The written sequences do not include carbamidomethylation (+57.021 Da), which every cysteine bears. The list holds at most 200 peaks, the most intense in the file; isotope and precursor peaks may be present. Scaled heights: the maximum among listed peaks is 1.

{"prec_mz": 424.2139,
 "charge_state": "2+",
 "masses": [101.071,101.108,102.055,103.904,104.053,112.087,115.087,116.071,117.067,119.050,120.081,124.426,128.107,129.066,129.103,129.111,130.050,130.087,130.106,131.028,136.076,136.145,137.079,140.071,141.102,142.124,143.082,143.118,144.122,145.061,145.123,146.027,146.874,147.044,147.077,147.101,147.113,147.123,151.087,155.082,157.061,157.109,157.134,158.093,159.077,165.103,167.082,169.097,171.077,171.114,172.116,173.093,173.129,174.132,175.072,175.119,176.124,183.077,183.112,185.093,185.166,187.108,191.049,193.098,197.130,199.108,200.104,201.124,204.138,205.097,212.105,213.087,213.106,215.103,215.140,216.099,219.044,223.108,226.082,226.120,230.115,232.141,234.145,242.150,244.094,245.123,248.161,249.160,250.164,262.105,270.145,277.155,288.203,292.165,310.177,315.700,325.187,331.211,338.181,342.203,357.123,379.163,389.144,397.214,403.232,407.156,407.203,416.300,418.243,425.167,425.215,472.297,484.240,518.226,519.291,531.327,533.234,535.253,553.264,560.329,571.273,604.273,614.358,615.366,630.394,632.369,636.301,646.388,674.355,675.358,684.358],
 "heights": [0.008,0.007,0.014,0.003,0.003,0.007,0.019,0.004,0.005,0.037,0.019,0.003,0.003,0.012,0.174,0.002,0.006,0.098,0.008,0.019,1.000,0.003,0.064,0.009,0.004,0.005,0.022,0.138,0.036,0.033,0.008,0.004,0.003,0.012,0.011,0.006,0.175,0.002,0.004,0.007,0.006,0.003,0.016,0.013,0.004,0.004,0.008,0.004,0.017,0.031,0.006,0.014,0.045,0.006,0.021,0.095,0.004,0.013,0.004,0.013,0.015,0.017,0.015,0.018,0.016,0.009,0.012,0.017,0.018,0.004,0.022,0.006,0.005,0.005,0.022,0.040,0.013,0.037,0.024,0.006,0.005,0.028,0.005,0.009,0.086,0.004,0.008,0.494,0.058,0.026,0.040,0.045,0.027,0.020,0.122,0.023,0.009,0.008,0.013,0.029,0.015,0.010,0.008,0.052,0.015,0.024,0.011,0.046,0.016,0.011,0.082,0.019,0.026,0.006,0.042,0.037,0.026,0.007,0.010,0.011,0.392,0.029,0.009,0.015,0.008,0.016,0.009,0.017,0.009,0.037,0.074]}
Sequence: YISSSYK
Conf.: high
Elemental formula: C39H58N8O13
Error: +1.1 ppm
Cleavages seen: 5 of 6
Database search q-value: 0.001
From protein: ATP-dependent RNA helicase DDX54 (DDX54, Q8TDD1)
Location: 758-764
Species: Homo sapiens
Observed mass: 846.413 Da
Matched peaks: 101.108 [immonium K], 129.103 [y1-H2O], 130.087 [y1-NH3], 136.076 [immonium Y], 137.079 [immonium Y+i], 147.077 [internal SS-CO], 147.113 [y1], 157.061 [internal SS-H2O], 173.129 [internal IS-CO], 174.132 [internal IS-CO+i], 175.072 [internal SS], 183.112 [internal IS-H2O], 201.124 [internal IS], 244.094 [internal SSS-H2O], 249.160 [a2], 250.164 [a2+i], 262.105 [internal SSS], 277.155 [b2], 292.165 [y2-H2O], 310.177 [y2], 425.167 [internal SSSY], 484.240 [y4], 553.264 [y5-H2O], 571.273 [y5], 684.358 [y6]

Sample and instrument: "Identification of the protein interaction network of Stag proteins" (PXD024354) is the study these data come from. In terms of species, the sample is from Homo sapiens. Experimental condition: strain: HCT116 RAD21-mAID-mClover OsTIR1; material: chromatin-bound protein immunoprecipitate. Enzymatic digestion was performed using trypsin. The mass spectrometer used for acquisition was Q Exactive. Note that fragments of known charge are reported as if singly charged.